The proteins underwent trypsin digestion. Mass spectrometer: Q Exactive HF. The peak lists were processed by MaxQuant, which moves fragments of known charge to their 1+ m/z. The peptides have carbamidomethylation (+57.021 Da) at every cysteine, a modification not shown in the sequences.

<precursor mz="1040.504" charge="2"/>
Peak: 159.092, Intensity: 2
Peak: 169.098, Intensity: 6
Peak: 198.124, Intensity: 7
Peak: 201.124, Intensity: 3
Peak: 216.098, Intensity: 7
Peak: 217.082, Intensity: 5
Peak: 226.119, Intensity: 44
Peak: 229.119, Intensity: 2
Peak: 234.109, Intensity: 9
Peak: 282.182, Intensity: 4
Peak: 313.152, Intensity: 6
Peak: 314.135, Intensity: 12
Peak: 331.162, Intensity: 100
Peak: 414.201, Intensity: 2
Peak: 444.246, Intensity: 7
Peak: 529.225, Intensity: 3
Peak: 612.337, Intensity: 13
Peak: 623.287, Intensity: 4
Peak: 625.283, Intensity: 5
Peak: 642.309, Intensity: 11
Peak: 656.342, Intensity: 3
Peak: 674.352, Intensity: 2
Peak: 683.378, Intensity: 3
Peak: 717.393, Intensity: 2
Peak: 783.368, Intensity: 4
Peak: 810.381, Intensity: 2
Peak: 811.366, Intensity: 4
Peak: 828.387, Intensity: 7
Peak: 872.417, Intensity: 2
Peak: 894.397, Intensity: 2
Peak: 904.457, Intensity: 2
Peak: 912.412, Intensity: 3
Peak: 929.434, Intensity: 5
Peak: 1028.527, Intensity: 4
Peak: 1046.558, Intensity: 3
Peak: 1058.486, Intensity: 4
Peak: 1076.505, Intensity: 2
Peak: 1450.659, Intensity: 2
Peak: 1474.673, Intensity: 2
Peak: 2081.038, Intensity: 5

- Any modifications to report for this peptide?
  No, there is none to report.

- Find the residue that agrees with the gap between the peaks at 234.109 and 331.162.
  The gap comes to 97.053. The residue that fits is proline (P), residue mass 97.053.

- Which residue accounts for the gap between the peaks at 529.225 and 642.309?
  For a gap of 113.084, the match is leucine or isoleucine (L/I), with residue mass 113.084.

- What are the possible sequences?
  DLEGNLWTFGTYAPALPQS
Match probability: 0.99

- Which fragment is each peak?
  m/z 234.109: y2 +QS
m/z 331.162: y3 +P
m/z 444.246: y4 +L
m/z 612.337: y6 +PA
m/z 683.378: y7 +A
m/z 229.119: b2 +DL
m/z 529.225: b5 +EGN
m/z 642.309: b6 +L
m/z 828.387: b7 +W
m/z 929.434: b8 +T
m/z 1076.505: b9 +F
m/z 216.098: y2-H2O
m/z 217.082: y2-NH3
m/z 313.152: y3-H2O
m/z 314.135: y3-NH3
m/z 625.283: b6-NH3
m/z 810.381: b7-H2O
m/z 811.366: b7-NH3
m/z 912.412: b8-NH3
m/z 1058.486: b9-H2O
m/z 1450.659: b13-H2O
m/z 201.124: a2
m/z 169.098: internal-AP
m/z 198.124: internal-PQ-CO
m/z 226.119: internal-PQ
m/z 282.182: internal-PAL
m/z 414.201: internal-LEGN
m/z 159.092: imm. W

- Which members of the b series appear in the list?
  b2, b5, b6, b7, b8 and b9.

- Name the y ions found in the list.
  y2, y3, y4, y6 and y7.